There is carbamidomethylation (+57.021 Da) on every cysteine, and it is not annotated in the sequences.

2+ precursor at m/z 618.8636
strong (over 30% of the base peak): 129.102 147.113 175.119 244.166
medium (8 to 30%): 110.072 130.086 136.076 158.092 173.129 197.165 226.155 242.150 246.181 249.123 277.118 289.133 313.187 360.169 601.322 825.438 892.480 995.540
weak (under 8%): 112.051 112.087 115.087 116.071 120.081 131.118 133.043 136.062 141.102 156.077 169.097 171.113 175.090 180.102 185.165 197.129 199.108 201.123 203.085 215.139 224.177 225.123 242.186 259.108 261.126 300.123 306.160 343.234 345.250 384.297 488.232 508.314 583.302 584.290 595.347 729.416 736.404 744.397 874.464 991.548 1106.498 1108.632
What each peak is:
  147.113 y1 +K
  246.181 y2 +V
  345.250 y3 +V
  508.314 y4 +Y
  595.347 y5 +S
  825.438 y7 +TE
  995.540 y9 +GI
  1108.632 y10 +L
  242.186 b2 +KL
  729.416 b7
  892.480 b8 +Y
  991.548 b9 +V
  129.102 y1-H2O
  130.086 y1-NH3
  224.177 b2-H2O
  874.464 b8-H2O
  136.076 immonium Y
First choice: KLGITESYVVK, firm, 99%
Elemental formula: C57H97N13O17
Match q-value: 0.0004
Neutral mass: 1235.713 Da
Residues the ladder does not order: G3-I4, T5-E6

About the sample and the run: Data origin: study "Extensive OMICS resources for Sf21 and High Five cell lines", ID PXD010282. The study covers Spodoptera frugiperda and Trichoplusia ni. Cleaved with trypsin. Where isotope peaks gave a fragment's charge, it was converted to its singly charged m/z.